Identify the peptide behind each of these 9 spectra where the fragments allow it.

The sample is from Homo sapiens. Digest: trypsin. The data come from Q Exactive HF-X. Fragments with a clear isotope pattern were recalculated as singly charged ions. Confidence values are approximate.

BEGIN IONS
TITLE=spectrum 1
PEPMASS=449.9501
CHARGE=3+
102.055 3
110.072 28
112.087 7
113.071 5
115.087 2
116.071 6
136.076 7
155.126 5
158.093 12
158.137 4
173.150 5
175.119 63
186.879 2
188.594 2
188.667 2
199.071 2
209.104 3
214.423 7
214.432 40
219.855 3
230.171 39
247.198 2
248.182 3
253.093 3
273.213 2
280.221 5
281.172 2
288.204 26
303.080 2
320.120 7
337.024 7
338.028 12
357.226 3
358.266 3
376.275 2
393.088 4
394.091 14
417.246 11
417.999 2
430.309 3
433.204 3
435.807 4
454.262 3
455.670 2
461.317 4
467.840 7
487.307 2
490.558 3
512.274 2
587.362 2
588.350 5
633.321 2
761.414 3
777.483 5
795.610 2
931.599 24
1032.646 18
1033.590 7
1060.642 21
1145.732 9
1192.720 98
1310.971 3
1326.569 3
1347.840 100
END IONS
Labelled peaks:
ion	m/z
y1	175.119
y2	288.204
y3	417.246
y5	633.321
b2 2+	358.266
b4	931.599
b5	1060.642
b6 2+	587.362
y1-NH3	158.093
a5	1032.646
prec	1347.840
imm(E)	102.055
imm(R-NH3)	112.087
tag ion	230.171
Possible sequences: {"K(tmt)K(tmt)TDELR": 0.30, "(tmt)-KK(tmt)TDELR": 0.15}
These differ only in where the modification sits.

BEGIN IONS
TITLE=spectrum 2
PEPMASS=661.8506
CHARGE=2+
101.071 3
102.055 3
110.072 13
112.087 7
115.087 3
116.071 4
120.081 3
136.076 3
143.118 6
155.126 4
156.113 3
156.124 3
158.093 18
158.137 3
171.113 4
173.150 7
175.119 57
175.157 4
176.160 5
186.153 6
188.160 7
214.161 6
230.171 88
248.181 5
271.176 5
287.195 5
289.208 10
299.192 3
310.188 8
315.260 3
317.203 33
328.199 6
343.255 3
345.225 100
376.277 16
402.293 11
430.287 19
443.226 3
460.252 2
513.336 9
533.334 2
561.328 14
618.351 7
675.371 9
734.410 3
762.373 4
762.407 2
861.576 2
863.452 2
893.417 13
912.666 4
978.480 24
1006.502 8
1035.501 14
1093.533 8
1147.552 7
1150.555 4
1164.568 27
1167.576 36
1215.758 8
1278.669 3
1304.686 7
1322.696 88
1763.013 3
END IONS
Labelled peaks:
ion	m/z
y1	175.119
y3	345.225
y4	460.252
y8	762.373
y9	893.417
y10	1006.502
b1	317.203
b2	430.287
b3	561.328
b4	618.351
b5	675.371
b6	762.407
b7	863.452
b8	978.480
b9	1035.501
y1-NH3	158.093
y2-NH3	271.176
y3-NH3	328.199
y4-NH3	443.226
a1	289.208
a2	402.293
a3	533.334
a6	734.410
prec	1322.696
int GL-CO	143.118
int GL	171.113
imm(R-NH3)	112.087
tag ion	230.171
Possible sequences: {"(tmt)-SIMGGSTDGLR": 0.99}

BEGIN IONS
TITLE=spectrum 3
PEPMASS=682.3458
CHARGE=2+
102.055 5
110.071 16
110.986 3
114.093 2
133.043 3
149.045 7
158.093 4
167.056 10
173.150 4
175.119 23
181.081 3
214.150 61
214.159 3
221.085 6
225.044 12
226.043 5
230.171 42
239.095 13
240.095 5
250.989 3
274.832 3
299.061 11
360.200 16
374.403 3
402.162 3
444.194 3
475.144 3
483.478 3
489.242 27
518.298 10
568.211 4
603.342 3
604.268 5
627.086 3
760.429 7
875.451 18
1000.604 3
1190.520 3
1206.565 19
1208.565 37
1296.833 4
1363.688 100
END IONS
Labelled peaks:
ion	m/z
y1	175.119
y3	360.200
y4	489.242
y5	604.268
b2	518.298
b4	760.429
b5	875.451
y1-NH3	158.093
prec	1363.688
imm(E)	102.055
imm(C(cam))	133.043
tag ion	230.171
Possible sequences: {"K(tmt)C(cam)LEDENAR": 0.75, "(tmt)-KC(cam)LEDENAR": 0.10}
These differ only in where the modification sits.

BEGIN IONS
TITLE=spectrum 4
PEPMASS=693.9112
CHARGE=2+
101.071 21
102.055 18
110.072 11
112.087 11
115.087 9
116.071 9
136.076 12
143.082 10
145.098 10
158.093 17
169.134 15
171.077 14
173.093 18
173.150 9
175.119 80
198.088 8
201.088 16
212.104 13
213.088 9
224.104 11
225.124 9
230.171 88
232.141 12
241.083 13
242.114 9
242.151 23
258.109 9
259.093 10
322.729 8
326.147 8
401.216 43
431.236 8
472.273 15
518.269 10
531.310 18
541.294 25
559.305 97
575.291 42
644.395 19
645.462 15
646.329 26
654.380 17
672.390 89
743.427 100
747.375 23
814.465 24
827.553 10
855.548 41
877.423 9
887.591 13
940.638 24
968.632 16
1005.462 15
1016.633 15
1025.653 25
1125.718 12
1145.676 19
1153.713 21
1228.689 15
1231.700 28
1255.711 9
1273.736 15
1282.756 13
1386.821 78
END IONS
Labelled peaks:
ion	m/z
y1	175.119
y3	645.462
y5	887.591
y6	1016.633
y7	1145.676
y8	1273.736
b2	242.151
y1-NH3	158.093
b2-NH3	225.124
prec	1386.821
imm(Q)	101.071
imm(E)	102.055
imm(R-NH3)	112.087
tag ion	230.171
Possible sequences: {"LQEELEK(tmt)LR": 0.45, "LQEEIEK(tmt)IR": 0.45}
The sequence fits with Ile and with Leu.

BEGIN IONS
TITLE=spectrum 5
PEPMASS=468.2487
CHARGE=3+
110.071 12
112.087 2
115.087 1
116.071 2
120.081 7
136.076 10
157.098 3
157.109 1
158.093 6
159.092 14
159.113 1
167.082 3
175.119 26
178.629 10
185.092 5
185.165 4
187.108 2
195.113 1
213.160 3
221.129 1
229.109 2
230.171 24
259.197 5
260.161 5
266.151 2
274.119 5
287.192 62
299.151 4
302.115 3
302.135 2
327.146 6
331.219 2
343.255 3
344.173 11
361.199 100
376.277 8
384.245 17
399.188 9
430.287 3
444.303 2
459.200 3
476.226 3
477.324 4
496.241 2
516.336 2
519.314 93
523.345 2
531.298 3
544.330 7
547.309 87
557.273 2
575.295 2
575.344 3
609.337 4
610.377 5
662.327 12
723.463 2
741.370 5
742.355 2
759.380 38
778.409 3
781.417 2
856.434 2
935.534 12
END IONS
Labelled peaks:
ion	m/z
y1	175.119
y2	361.199
y3	476.226
y4	575.295
y5	662.327
y6	759.380
y7	856.434
b1	287.192
b2	384.245
b3	547.309
y1-H2O	157.109
y1-NH3	158.093
y2-NH3	344.173
y3-NH3	459.200
y6-H2O	741.370
y6-NH3	742.355
a1	259.197
a3	519.314
int PS-CO	157.098
int SV-CO	159.113
int PS-H2O	167.082
int PS	185.092
int SV	187.108
int PP	195.113
int DW-CO	274.119
int DW	302.115
int SVD	302.135
int PSVD	399.188
int PPSVD	496.241
imm(R-NH3)	112.087
imm(Y)	136.076
imm(W)	159.092
tag ion	230.171
Possible sequences: {"(tmt)-GPYPPSVDWR": 0.99}

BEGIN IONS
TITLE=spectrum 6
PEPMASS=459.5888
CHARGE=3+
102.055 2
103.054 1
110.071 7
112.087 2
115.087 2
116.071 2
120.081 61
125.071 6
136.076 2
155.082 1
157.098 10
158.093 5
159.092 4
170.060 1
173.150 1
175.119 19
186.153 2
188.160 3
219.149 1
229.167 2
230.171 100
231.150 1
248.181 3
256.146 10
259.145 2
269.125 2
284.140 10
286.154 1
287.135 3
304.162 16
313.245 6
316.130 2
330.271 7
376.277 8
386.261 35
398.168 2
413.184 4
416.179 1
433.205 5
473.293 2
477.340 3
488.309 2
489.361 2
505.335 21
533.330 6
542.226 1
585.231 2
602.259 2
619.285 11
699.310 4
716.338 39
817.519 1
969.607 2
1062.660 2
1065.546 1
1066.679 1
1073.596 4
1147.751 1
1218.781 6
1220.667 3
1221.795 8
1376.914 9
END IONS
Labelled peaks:
ion	m/z
y1	175.119
y3	433.205
y4	619.285
y5	716.338
y7	1220.667
b2	157.098
b7	1073.596
y1-NH3	158.093
y2-NH3	287.135
y3-NH3	416.179
y4-NH3	602.259
y5-NH3	699.310
b3-H2O	286.154
int PWE	413.184
int PWEE	542.226
imm(E)	102.055
imm(R-NH3)	112.087
imm(F)	120.081
imm(W)	159.092
tag ion	230.171
Possible sequences: {"GVFK(tmt)PWEER": 0.99}

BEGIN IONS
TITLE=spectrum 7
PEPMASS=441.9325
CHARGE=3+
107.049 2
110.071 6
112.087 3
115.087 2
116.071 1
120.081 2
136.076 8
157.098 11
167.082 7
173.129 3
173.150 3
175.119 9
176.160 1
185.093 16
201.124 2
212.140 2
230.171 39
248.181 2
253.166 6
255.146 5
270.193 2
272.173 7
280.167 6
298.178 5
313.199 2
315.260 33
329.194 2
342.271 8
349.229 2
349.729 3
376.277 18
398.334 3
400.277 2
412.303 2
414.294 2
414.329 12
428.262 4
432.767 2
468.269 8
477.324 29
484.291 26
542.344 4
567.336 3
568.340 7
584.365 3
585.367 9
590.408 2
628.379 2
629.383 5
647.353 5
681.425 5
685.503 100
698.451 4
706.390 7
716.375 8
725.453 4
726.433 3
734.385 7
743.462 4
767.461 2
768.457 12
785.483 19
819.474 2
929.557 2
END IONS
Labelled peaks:
ion	m/z
y1	376.277
y2	477.324
y3	590.408
b2	270.193
b4	484.291
b5	647.353
b6	734.385
b2-NH3	253.166
b6-H2O	716.375
a6	706.390
imm(R-NH3)	112.087
imm(Y)	136.076
tag ion	230.171
Possible sequences: {"IRVDYSITK(tmt)": 0.99}

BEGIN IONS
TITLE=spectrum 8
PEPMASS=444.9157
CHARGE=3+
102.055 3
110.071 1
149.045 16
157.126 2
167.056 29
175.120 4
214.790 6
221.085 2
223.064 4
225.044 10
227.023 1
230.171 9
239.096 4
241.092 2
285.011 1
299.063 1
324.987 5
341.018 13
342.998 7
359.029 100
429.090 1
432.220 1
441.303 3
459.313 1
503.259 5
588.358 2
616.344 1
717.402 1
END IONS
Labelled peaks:
ion	m/z
y1	175.120
y3	432.220
y4	503.259
y5	616.344
b2	459.313
b3	588.358
b4	717.402
b2-H2O	441.303
imm(E)	102.055
tag ion	230.171
Possible sequences: {"K(tmt)TEEIAQER": 0.85, "(tmt)-KTEEIAQER": 0.05}
These differ only in where the modification sits.

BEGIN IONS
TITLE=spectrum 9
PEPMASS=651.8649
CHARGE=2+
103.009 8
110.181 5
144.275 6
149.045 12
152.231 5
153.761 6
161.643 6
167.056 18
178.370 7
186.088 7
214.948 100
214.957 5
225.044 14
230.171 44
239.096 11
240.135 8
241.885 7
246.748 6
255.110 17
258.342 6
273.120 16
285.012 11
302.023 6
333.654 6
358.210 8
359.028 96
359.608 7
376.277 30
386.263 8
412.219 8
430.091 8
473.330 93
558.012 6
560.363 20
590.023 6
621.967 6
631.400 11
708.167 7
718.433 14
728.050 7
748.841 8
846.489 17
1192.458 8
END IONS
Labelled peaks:
ion	m/z
y1	376.277
y2	473.330
y3	560.363
y4	631.400
y5	718.433
y7	846.489
b3	186.088
b4	273.120
b4-H2O	255.110
tag ion	230.171
Possible sequences: {"GAGSIAGASASPK(tmt)": 0.99}